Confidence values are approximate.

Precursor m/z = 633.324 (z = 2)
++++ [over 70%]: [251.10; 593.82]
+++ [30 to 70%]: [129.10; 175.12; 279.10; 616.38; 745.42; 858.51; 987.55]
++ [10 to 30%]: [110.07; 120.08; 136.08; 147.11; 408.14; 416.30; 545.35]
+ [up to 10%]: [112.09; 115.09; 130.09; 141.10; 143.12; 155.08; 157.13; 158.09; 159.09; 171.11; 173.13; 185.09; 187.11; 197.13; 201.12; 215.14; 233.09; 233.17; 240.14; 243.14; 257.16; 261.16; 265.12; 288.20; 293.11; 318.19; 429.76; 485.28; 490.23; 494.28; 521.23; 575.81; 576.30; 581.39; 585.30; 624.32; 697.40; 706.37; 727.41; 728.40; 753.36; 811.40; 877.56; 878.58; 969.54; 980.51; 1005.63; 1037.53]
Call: DYELEAEKLR (confidence 0.99)
Monoisotopic mass: 1264.6299 Da; Explained intensity: 60%; Backbone bonds with an ion: 9 of 9; From protein: Periplakin (PPL, O60437); Location: 800-809
Annotation: 112.09 immonium R-17 | 136.08 immonium Y | 158.09 y1-17 | 175.12 y1 | 215.14 internal-EL-28 | 243.14 internal-EL | 251.10 a2 | 265.12 internal-YE-28 | 279.10 b2 | 288.20 y2 | 293.11 internal-YE | 408.14 b3 | 416.30 y3 | 429.76 y7^2+ | 485.28 y8-18^2+ | 494.28 y8^2+ | 521.23 b4 | 545.35 y4 | 575.81 y9^2+ | 616.38 y5 | 624.32 precursor-18^2+ | 727.41 y6-18 | 728.40 y6-17 | 745.42 y6 | 858.51 y7 | 969.54 y8-18 | 987.55 y8

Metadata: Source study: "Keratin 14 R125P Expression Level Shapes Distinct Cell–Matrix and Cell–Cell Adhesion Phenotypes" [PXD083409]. This one is from Homo sapiens. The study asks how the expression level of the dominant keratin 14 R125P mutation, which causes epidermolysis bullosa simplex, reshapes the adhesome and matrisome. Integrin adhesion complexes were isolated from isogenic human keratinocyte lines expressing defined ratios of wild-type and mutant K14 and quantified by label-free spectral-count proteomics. Conditions of this sample: material: integrin adhesion complexes from keratinocytes; time: 72 h culture; extract: DTBP-crosslinked integrin adhesion complex isolation, in-gel trypsin digestion. Peptides were generated by digestion with trypsin. Recorded on Q Exactive HF.